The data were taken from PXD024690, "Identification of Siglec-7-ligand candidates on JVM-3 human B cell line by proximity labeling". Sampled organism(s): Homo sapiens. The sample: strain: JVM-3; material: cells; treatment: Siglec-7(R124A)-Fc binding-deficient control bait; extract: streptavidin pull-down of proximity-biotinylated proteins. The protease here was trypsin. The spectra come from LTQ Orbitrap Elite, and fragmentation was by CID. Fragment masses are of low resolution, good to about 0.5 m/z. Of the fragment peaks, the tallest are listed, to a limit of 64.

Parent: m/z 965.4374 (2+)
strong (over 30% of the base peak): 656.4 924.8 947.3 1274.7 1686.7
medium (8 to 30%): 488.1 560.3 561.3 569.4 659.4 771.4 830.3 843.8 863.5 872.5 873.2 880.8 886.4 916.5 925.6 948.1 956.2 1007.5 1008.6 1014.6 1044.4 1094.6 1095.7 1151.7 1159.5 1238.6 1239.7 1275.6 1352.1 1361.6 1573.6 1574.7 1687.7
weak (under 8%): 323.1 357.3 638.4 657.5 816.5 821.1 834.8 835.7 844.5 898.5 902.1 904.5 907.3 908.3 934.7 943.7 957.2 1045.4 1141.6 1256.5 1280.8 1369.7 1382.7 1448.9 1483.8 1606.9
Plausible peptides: {"[Formyl]-NEC[Carbamidomethyl]FLSHKDDSPDLPK": "75%"}
Precursor neutral mass: 1928.860 Da
Peak assignments: 357.3 = y3 | 569.4 = y5 | 638.4 = y6-H2O | 656.4 = y6 | 657.5 = y6+i | 771.4 = y7 | 821.1 = y14-H2O²⁺ | 830.3 = y14²⁺ | 886.4 = y8 | 898.5 = b7-H2O | 916.5 = b7 | 1014.6 = y9 | 1044.4 = b8 | 1045.4 = b8+i | 1141.6 = b9-H2O | 1151.7 = y10 | 1159.5 = b9 | 1238.6 = y11 | 1239.7 = y11+i | 1256.5 = b10-H2O | 1274.7 = b10 | 1275.6 = b10+i | 1361.6 = b11 | 1573.6 = b13 | 1574.7 = b13+i | 1686.7 = b14 | 1687.7 = b14+i